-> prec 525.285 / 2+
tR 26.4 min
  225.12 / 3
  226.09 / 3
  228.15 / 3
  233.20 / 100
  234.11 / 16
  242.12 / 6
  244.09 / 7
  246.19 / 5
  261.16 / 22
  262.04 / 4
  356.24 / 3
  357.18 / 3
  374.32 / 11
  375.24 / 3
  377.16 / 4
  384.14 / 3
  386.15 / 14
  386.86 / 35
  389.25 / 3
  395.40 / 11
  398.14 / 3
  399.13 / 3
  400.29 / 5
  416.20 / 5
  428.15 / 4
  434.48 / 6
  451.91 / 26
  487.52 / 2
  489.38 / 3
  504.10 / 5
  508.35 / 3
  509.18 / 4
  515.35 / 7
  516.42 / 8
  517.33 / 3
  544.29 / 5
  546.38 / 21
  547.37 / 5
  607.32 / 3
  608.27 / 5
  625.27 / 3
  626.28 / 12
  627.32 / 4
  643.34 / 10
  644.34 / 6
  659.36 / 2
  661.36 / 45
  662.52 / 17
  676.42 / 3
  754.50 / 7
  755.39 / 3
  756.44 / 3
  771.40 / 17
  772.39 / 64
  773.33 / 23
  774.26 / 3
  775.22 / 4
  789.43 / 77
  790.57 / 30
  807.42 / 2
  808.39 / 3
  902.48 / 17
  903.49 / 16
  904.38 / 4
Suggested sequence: FLQDGDKVK (very strong)
Chemical formula: C47H76N12O15; Observed mass: 1048.555 Da; Order not shown by the fragments: none
Fragment ions: y2 +VK (246.19); y3 +K (374.32); y4 +D (489.38); y5 +G (546.38); y6 +D (661.36); y7 +Q (789.43); y7^2 (395.40); y8 +L (902.48); y8^2 (451.91); b2 +FL (261.16); b3 +Q (389.25); b6 +DGD (676.42); b8 +KV (903.49); y2-18 (228.15); y3-18 (356.24); y6-18 (643.34); y7-18 (771.40); y7-17 (772.39); b5-17 (544.29); b6-17 (659.36); a2 (233.20); y3 M+1 (375.24); y5 M+1 (547.37); y6 M+1 (662.52); y7-17 M+1 (773.33); y7 M+1 (790.57); b8 M+1 (904.38)

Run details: Organism(s): Arabidopsis thaliana. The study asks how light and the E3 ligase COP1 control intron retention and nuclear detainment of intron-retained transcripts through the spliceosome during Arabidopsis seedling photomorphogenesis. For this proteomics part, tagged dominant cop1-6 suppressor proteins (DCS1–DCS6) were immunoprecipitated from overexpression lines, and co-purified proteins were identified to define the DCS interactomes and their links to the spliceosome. Sample details: genotype: DCS6 overexpression (YFP tag); treatment: immunoprecipitation bait DCS6 (YFP tag). The sample was digested using trypsin. The instrument was Orbitrap Fusion, and the fragmentation method was HCD. Fragment tolerance: 0.5 m/z.